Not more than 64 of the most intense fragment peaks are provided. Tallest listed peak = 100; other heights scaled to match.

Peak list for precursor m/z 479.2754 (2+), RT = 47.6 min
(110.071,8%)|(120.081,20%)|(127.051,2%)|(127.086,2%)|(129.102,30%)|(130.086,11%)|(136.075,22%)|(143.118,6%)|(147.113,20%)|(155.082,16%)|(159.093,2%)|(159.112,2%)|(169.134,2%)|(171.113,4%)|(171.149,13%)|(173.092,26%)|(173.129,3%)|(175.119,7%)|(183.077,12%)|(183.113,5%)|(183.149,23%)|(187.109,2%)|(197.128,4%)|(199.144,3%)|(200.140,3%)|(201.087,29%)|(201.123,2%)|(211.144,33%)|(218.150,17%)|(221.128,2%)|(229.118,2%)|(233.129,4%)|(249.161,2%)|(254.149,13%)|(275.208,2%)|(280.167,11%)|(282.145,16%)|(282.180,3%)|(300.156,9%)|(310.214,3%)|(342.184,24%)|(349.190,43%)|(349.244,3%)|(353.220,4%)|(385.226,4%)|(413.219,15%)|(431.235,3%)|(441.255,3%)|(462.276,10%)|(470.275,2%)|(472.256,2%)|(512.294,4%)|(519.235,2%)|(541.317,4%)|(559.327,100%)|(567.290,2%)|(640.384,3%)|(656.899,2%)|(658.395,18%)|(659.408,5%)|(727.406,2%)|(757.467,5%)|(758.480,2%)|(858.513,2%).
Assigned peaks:
ion	m/z
y1	147.113
y2	218.150
y3	349.190
y4	462.276
y5	559.327
y5++	280.167
y6	658.395
y7	757.467
b2	201.087
b3	300.156
y1-H2O	129.102
y1-NH3	130.086
y2-H2O	200.140
y2-NH3	201.123
b2-H2O	183.077
b3-H2O	282.145
a2	173.092
precursor-H2O++	470.275
AV-CO internal	143.118
VP-CO internal	169.134
AV internal	171.113
VV-CO internal	171.149
PI-CO internal	183.149
VP internal	197.128
VV internal	199.144
PI internal	211.144
VPI internal	310.214
PIM internal	342.184
PIMA internal	413.219
VPIM internal	441.255
Candidates, best first: {"EAVVPIMAK": 0.99}
Theoretical neutral mass: 956.5365 Da
Explained intensity: 76%
Protein: Lysosomal thioesterase PPT2 (PPT2, Q9UMR5)
Measured neutral mass: 956.536 Da
Order not shown by the fragments: E1-A2

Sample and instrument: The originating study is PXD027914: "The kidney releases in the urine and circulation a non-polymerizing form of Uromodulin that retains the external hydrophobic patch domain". Taxon: Homo sapiens. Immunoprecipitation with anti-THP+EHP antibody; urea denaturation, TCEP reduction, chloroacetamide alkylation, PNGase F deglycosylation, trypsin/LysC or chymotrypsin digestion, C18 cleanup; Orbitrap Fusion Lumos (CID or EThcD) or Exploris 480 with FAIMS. Sample conditions: material: urine; method: Orbitrap Exploris 480, FAIMS 3 compensation voltages, 180 min gradient. The proteins had been digested by trypsin. The fragments were produced by HCD.